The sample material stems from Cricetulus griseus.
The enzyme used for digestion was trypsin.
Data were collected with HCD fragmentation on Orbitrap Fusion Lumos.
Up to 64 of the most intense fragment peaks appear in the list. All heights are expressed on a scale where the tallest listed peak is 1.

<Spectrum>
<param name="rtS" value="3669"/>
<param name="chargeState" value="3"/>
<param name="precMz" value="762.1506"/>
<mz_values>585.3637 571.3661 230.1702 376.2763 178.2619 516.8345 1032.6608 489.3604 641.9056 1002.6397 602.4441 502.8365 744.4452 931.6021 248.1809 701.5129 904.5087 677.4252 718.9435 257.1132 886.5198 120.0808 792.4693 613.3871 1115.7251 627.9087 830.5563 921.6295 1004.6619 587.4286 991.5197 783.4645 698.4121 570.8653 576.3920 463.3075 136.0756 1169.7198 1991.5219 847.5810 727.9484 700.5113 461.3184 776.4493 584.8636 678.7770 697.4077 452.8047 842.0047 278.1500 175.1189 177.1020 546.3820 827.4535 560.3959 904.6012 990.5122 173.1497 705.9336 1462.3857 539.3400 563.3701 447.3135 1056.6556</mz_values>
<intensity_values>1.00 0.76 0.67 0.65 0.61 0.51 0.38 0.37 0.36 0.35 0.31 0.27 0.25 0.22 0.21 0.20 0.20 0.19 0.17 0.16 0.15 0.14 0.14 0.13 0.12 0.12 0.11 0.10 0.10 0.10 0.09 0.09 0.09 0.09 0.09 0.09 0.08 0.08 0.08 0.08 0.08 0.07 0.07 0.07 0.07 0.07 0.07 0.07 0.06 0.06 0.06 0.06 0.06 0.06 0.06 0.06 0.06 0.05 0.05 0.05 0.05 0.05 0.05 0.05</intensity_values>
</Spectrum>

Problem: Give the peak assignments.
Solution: 376.28 = y1 | 489.36 = y2 | 602.44 = y3 | 701.51 = y4 | 830.56 = y5 | 931.60 = y6 | 1002.64 = y7 | 1115.73 = y8 | 587.43 = b1 | 700.51 = b2 | 847.58 = b3 | 904.60 = b4 | 452.80 = b4(2+) | 1032.66 = b5 | 516.83 = b5(2+) | 1169.72 = b6 | 585.36 = b6(2+) | 641.91 = b7(2+) | 677.43 = b8(2+) | 727.95 = b9(2+) | 792.47 = b10(2+) | 842.00 = b11(2+) | 718.94 = b9-18(2+) | 783.46 = b10-18(2+) | 1004.66 = a5 | 120.08 = Imm-F | 230.17 = cleaved tag

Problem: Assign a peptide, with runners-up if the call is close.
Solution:
#1 [+229.1629]-K[+229.1629]LFGQHLATEVILK[+229.1629] - 99%